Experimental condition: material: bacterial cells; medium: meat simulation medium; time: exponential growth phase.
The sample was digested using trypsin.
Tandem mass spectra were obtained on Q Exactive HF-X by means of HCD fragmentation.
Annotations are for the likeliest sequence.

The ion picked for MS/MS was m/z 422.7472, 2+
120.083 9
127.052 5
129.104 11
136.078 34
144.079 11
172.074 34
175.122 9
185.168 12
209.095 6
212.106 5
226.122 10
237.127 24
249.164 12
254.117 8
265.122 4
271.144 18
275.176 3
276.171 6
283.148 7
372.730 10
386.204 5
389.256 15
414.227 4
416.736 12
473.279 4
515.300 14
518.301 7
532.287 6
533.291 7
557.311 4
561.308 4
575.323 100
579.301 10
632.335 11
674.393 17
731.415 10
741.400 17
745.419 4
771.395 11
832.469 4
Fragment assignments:
275.176 y3 +AGK
632.335 y6 +EVE
745.419 y7 +I
386.204 y4-H2O
185.168 a2
414.227 parent-NH3++
Putative peptide: VIEVEAGK
ID confidence: fairly confident
Explained intensity: 8%
Bond coverage: 3 of 7
Protein match: 3-hydroxyacyl-[acyl-carrier-protein] dehydratase FabZ (fabZ, A0A1D2K5T4)
Location: 23-30
Taxon: Brochothrix thermosphacta
Precursor neutral mass: 843.480 Da